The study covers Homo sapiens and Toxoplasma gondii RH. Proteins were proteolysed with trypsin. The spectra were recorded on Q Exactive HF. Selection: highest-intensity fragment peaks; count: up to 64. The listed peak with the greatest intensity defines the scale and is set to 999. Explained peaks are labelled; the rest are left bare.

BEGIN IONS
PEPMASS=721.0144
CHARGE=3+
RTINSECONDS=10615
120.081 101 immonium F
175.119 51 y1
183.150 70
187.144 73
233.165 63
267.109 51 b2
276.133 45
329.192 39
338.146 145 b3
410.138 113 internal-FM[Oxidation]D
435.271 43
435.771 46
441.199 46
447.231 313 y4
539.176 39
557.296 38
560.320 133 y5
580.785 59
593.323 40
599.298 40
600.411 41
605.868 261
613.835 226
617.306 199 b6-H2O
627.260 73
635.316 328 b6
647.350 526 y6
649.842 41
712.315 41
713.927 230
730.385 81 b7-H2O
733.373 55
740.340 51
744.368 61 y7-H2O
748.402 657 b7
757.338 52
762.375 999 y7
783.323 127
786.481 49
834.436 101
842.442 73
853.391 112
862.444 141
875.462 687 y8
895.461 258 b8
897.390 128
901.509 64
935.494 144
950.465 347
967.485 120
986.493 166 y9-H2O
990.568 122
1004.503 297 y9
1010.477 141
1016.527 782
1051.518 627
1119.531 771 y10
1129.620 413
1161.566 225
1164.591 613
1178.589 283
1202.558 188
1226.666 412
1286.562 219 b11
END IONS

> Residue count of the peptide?
It contains 19 residues.

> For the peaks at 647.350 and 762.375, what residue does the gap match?
The match is aspartate (D): gap 115.025, residue mass 115.027.

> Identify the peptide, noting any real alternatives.
1. EHAPSIIFM[Oxidation]DEIDSIGSQR (near certain, 99%)
Probably co-isolated: TIPLDDADINILK/2 at m/z 720.90, with 600.41 y5, 1016.53 y9, 1129.62 y10, 1226.67 y11